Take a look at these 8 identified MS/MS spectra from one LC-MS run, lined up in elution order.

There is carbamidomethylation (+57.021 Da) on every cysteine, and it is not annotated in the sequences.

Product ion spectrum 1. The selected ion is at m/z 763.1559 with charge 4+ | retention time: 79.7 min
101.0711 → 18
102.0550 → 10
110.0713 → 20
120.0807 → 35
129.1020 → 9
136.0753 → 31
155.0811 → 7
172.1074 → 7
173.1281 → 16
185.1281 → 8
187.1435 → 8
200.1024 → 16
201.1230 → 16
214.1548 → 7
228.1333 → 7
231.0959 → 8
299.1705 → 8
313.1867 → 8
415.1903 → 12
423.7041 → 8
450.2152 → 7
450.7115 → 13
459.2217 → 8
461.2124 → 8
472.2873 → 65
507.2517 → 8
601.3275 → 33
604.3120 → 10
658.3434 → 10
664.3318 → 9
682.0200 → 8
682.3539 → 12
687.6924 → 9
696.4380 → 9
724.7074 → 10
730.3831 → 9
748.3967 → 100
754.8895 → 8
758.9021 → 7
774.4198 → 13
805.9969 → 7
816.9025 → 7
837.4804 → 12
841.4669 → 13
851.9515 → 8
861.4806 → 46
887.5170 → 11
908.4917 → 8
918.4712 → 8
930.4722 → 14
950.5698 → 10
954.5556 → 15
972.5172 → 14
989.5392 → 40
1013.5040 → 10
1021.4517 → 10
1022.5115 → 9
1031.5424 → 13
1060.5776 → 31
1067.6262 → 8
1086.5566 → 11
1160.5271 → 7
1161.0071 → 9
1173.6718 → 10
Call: QAVHCIHAIFTNKEVQLAQIFEPLSR, probability 0.90
Modified residues: only the fixed ones
Source protein: Sister chromatid cohesion protein PDS5 homolog A (PDS5A, Q29RF7)
Protein's organism: Homo sapiens
Observed mass: 3048.594 Da
Residues the ladder does not order: Q1-A2, H4-H7, I9-L17, P23-R26
Fragment ions:
101.0711,a1
102.0550,E immonium
110.0713,H immonium
120.0807,F immonium
172.1074,a2
173.1281,LS-CO internal
185.1281,AI internal
200.1024,b2
201.1230,LS internal
228.1333,y4-NH3++
299.1705,b3
313.1867,QLA internal
415.1903,b7-NH3++
423.7041,b7++
450.2152,b8-H2O++
450.7115,b8-NH3++
459.2217,b8++
472.2873,y4
507.2517,b9-NH3++
601.3275,y5
687.6924,b18+++
730.3831,b19+++
748.3967,y6
758.9021,parent-NH3++++
816.9025,b14-NH3++
861.4806,y7
972.5172,y8-NH3
989.5392,y8
1013.5040,b9-NH3
1060.5776,y9
1086.5566,b19-NH3++

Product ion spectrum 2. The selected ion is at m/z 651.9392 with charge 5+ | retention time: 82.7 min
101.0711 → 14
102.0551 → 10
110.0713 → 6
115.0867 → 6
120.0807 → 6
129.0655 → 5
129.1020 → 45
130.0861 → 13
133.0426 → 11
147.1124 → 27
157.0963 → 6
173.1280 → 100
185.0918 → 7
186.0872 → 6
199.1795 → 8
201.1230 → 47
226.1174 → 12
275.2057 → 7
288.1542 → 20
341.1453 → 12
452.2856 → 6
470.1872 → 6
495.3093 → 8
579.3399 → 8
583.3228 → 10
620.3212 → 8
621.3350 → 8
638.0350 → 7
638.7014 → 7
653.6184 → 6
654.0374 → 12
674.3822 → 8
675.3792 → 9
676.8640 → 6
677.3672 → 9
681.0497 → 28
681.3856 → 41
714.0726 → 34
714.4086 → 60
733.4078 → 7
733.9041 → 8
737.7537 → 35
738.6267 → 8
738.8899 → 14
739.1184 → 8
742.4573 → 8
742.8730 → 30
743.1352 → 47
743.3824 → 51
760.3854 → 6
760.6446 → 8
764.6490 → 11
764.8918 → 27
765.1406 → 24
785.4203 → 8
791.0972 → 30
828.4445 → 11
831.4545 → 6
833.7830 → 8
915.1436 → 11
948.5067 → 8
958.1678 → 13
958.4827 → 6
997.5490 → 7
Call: SLSPQDEQCAVEEALDWRREELLLLKK, probability 0.90
Modified residues: only the fixed ones
Source protein: E3 ubiquitin-protein ligase RNF213 (RNF213, Q63HN8)
Protein's organism: Homo sapiens
Observed mass: 3254.660 Da
Residues the ladder does not order: S1-L2, P4-Q5, D6-E7, E13-D16, W17-L25
Fragment ions:
101.0711,Q immonium
102.0551,E immonium
129.1020,y1-H2O
130.0861,y1-NH3
133.0426,C(cam) immonium
147.1124,y1
173.1280,a2
201.1230,b2
275.2057,y2
288.1542,b3
341.1453,PQD internal
470.1872,PQDE internal
495.3093,y11+++
638.0350,y15+++
681.0497,y16+++
681.3856,y16+++ isotope
714.0726,y17+++
714.4086,y17+++ isotope
737.7537,y18+++
742.4573,y11++
791.0972,y19+++
833.7830,y20+++
915.1436,y22+++

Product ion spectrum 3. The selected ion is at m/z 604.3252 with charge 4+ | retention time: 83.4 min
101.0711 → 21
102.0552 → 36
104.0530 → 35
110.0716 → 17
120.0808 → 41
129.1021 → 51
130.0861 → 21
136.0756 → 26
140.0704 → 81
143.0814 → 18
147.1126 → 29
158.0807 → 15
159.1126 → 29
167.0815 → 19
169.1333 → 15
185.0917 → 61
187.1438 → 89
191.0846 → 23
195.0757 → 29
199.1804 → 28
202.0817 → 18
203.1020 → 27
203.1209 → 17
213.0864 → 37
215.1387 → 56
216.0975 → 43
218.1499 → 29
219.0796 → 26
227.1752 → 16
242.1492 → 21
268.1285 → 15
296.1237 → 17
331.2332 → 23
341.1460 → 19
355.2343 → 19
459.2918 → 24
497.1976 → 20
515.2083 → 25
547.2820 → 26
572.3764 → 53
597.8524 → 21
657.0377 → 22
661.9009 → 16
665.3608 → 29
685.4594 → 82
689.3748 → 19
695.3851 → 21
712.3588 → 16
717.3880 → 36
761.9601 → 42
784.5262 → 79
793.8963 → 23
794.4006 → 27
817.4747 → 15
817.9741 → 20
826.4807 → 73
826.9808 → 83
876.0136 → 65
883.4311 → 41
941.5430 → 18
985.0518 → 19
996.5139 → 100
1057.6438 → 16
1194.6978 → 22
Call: ETTNSMVESIKHCIVLLQIAK, probability 0.99
Modified residues: only the fixed ones
Source protein: Oxysterol-binding protein-related protein 9 (OSBPL9, Q96SU4)
Protein's organism: Homo sapiens
Observed mass: 2413.272 Da
Residues the ladder does not order: E1-N4, S9-I10, C13-I14
Fragment ions:
101.0711,Q immonium
102.0552,a1
104.0530,M immonium
110.0716,H immonium
129.1021,y1-H2O
130.0861,y1-NH3
147.1126,y1
191.0846,SM-CO internal
199.1804,LL-CO internal
202.0817,NS internal
203.1020,a2
213.0864,b2-H2O
216.0975,TN internal
218.1499,y2
219.0796,SM internal
227.1752,LL internal
242.1492,LQ internal
331.2332,y3
355.2343,LLQ internal
459.2918,y4
515.2083,b5-H2O
572.3764,y5
597.8524,y10++
657.0377,y17+++
661.9009,y11++
685.4594,y6
761.9601,y13++
784.5262,y7
817.4747,y14-H2O++
817.9741,y14-NH3++
826.4807,y14++
826.9808,y14++ isotope
876.0136,y15++
941.5430,y16++
985.0518,y17++
1057.6438,y9
1194.6978,y10

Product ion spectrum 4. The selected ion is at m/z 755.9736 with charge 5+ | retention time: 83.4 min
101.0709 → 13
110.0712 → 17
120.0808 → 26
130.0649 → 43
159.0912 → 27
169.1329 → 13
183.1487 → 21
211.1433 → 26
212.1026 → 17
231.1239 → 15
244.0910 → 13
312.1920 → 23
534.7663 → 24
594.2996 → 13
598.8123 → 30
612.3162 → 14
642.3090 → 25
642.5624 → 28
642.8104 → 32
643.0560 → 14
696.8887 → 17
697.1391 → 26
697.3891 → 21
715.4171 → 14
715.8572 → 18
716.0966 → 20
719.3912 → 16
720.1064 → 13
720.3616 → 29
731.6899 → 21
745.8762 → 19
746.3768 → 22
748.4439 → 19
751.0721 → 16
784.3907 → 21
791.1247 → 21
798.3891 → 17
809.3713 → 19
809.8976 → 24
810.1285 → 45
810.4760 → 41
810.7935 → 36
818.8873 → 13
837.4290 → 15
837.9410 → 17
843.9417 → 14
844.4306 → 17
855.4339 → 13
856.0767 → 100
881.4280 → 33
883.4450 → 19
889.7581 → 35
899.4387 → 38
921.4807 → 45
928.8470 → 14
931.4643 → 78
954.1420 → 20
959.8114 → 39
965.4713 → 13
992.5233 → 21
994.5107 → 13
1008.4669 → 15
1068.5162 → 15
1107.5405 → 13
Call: NPWTLWTPLTPNYPDRQPWTDKHPDLLTCGR, probability 0.90
Modified residues: only the fixed ones
Source protein: Zinc finger protein 296 (ZNF296, Q8WUU4)
Protein's organism: Homo sapiens
Observed mass: 3774.832 Da
Residues the ladder does not order: N1-P2, W3-L5, P8-L9, P11-D21, P24-D25, L26-R31
Fragment ions:
101.0709,Q immonium
110.0712,H immonium
159.0912,W immonium
212.1026,b2
312.1920,TPL internal
534.7663,y9++
594.2996,b5-H2O
598.8123,y10++
612.3162,b5
719.3912,y6
798.3891,b6
856.0767,y21+++
881.4280,b7-H2O
889.7581,y22+++
899.4387,b7
931.4643,y8
959.8114,y24+++
1068.5162,y9

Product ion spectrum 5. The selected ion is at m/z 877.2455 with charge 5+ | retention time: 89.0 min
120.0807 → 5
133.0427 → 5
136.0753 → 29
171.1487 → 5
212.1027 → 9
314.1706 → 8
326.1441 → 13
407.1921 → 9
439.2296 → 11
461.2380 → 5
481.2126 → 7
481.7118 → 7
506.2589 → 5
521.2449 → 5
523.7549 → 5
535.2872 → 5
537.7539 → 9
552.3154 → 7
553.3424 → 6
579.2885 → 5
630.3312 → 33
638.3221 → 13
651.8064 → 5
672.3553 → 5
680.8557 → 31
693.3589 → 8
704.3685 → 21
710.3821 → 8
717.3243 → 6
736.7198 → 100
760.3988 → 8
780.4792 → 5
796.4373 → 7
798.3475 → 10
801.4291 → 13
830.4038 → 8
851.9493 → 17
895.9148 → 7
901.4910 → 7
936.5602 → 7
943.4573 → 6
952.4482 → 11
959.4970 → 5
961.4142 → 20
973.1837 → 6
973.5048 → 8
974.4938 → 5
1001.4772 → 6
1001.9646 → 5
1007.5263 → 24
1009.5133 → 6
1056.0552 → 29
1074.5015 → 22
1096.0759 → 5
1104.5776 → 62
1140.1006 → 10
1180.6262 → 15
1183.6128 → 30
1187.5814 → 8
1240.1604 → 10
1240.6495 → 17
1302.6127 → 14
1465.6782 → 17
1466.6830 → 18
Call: GGHTSVVCYLLDYPNNLLSAPPPDVTQLTPPSHDLNRAPR, probability 0.90
Modified residues: only the fixed ones
Source protein: Ankyrin repeat domain-containing protein 17 (ANKRD17, O75179)
Protein's organism: Homo sapiens
Observed mass: 4381.191 Da
Residues the ladder does not order: G1-V7, P14-N16, P23-D24, Q27-L28, P30-R40
Fragment ions:
133.0427,C(cam) immonium
136.0753,Y immonium
212.1027,PN internal
326.1441,HTS internal
407.1921,PPPD internal
439.2296,PNNL internal
481.2126,b9++
481.7118,b9++ isotope
506.2589,PPPDV internal
521.2449,b6-H2O
537.7539,b10++
552.3154,PNNLL internal
630.3312,y11++
638.3221,b7
651.8064,b12++
680.8557,y12++
704.3685,y19+++
736.7198,y20+++
760.3988,y21+++
798.3475,b8
801.4291,y14++
851.9493,y15++
895.9148,b16++
901.4910,y16++
943.4573,b17-H2O++
952.4482,b17++
961.4142,b9
973.1837,y27+++
1007.5263,y18++
1056.0552,y19++
1074.5015,b10
1096.0759,y20-NH3++
1104.5776,y20++
1140.1006,y21++
1183.6128,y22++
1187.5814,b11
1240.1604,y23++
1302.6127,b12
1465.6782,b13
1466.6830,b13 isotope

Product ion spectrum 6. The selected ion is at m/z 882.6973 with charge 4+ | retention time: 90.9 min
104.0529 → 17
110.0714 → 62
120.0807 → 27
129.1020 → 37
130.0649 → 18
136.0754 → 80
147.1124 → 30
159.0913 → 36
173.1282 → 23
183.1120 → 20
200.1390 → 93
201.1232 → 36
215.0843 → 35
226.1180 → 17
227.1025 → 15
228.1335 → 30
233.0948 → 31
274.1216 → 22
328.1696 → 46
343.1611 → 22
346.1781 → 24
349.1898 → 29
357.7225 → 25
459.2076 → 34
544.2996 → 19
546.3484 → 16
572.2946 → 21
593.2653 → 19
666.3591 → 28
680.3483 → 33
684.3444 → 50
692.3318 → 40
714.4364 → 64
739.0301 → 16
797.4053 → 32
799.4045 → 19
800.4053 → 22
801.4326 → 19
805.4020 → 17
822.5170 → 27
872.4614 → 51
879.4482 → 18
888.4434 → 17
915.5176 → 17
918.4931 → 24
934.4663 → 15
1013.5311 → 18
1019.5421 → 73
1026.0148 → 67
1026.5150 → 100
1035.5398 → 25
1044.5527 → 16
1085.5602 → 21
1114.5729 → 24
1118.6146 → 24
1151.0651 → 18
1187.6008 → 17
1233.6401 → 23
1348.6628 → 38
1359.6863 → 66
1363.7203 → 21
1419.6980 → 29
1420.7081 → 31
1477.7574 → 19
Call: LSEELLDKWLSYPETQHVPLSQHMLGFAMK, probability 0.90
Modified residues: none
Source protein: Cytochrome P450 20A1 (CYP20A1, Q6UW02)
Protein's organism: Homo sapiens
Observed mass: 3526.760 Da
Residues the ladder does not order: L1-S2, L6-D7, K8-W9, S11-Y12, P13-V18, P19-S21, L25-F27, A28-M29
Fragment ions:
104.0529,M immonium
110.0714,H immonium
120.0807,F immonium
129.1020,y1-H2O
136.0754,Y immonium
147.1124,y1
159.0913,W immonium
173.1282,a2
183.1120,b2-H2O
201.1232,b2
227.1025,PE internal
349.1898,y3
459.2076,b4
544.2996,a5
572.2946,b5
593.2653,PETQH internal
666.3591,y6
680.3483,y12++
684.3444,y18+++
692.3318,PETQHV internal
797.4053,y7
800.4053,b7
805.4020,y21+++
934.4663,y8
1026.0148,y18++
1026.5150,b17-H2O++
1114.5729,b9
1151.0651,y20++
1233.6401,b21++
1359.6863,y12
1477.7574,b12

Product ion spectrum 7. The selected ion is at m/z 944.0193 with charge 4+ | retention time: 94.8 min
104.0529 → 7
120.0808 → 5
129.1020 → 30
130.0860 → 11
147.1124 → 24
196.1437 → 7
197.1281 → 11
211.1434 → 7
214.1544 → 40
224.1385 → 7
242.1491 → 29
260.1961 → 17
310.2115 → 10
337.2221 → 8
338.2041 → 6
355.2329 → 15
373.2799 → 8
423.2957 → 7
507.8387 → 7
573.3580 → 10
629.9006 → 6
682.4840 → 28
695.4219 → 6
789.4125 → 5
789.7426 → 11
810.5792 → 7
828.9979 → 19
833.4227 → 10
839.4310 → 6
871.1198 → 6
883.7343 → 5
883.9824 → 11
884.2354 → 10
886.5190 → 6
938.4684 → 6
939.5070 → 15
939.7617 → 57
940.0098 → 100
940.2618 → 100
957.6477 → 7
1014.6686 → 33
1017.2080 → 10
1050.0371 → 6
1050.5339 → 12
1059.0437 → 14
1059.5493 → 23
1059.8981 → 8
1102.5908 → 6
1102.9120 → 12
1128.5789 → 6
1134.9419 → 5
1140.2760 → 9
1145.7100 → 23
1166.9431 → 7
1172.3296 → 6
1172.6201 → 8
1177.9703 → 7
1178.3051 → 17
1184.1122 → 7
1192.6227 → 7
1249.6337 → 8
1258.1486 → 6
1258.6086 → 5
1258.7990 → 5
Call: QIILEKEETEELKRFDDPGLMLMGFKPLVLLK, probability 0.90
Modified residues: none
Source protein: X-ray repair cross-complementing protein 6 (XRCC6, P12956)
Protein's organism: Homo sapiens
Observed mass: 3772.048 Da
Residues the ladder does not order: Q1-I2, E5-D16, P18-L20, P27-V29
Fragment ions:
104.0529,M immonium
120.0808,F immonium
129.1020,y1-H2O
130.0860,y1-NH3
147.1124,y1
211.1434,PL internal
214.1544,a2
224.1385,b2-H2O
242.1491,b2
260.1961,y2
310.2115,PLV internal
337.2221,b3-H2O
338.2041,b3-NH3
355.2329,b3
373.2799,y3
423.2957,PLVL internal
507.8387,y9++
573.3580,y10++
629.9006,y11++
682.4840,y6
695.4219,y12++
810.5792,y7
828.9979,y15++
883.7343,y30++++
883.9824,y30++++ isotope
884.2354,y30++++ 2nd isotope
886.5190,y16++
939.7617,parent-NH3++++
940.0098,parent-NH3++++ isotope
940.2618,parent-NH3++++ 2nd isotope
957.6477,y8
1014.6686,y9
1050.0371,b17-H2O++
1050.5339,b17-NH3++
1059.0437,b17++
1059.5493,b17++ isotope
1102.5908,y28+++
1140.2760,y29+++
1145.7100,y10
1177.9703,y30+++
1178.3051,y30+++ isotope
1184.1122,b20-NH3++
1192.6227,b20++
1249.6337,b21-NH3++
1258.1486,b21++
1258.7990,y11

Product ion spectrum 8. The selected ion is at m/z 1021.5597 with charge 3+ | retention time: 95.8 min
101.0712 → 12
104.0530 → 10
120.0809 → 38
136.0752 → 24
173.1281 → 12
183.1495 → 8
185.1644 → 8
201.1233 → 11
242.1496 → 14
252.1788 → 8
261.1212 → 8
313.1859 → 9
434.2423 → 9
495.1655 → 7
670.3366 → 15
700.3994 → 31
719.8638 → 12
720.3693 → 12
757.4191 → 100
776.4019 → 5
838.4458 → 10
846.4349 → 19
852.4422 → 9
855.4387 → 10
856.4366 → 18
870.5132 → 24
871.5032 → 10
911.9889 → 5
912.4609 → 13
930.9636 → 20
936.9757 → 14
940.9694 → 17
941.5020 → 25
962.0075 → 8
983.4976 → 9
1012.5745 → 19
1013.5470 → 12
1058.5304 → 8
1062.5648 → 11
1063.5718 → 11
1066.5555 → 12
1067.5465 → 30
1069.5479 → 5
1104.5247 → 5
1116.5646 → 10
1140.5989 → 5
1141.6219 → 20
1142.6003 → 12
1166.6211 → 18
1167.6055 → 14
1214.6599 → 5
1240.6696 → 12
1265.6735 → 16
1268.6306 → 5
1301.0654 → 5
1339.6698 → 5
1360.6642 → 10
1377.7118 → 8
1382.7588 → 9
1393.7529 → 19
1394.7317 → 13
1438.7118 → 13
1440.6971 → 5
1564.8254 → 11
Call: LVEQVPDRAMEAVLTGLVEAALGPEVLSR, probability 0.90
Modified residues: none
Source protein: Telomere length regulation protein TEL2 homolog (TELO2, Q9Y4R8)
Protein's organism: Homo sapiens
Observed mass: 3061.657 Da
Residues the ladder does not order: L1-R8, A9-E11, T15-G16, P24-R29
Fragment ions:
101.0712,Q immonium
104.0530,M immonium
185.1644,a2
242.1496,ALG internal
313.1859,AALG internal
670.3366,b12++
700.3994,y6
719.8638,b13++
720.3693,b13++ isotope
757.4191,y7
776.4019,b14++
846.4349,b16-H2O++
855.4387,b16++
870.5132,y8
911.9889,b17++
1012.5745,y10
1063.5718,y21++
1141.6219,y11
1240.6696,y12
1268.6306,b11
1339.6698,b12
1393.7529,y14-NH3
1438.7118,b13

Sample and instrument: The sample under study is from Homo sapiens. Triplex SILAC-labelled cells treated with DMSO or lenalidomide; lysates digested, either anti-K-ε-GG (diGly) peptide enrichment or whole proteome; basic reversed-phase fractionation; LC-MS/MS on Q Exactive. Recorded for this sample: extract: whole proteome; method: triplex SILAC (light/medium/heavy), basic reversed-phase fractionation, Q Exactive; silac mix: light lenalidomide 1 uM, medium lenalidomide 10 uM, heavy DMSO; fraction: 08. The sample was digested using trypsin. Fragmentation | HCD.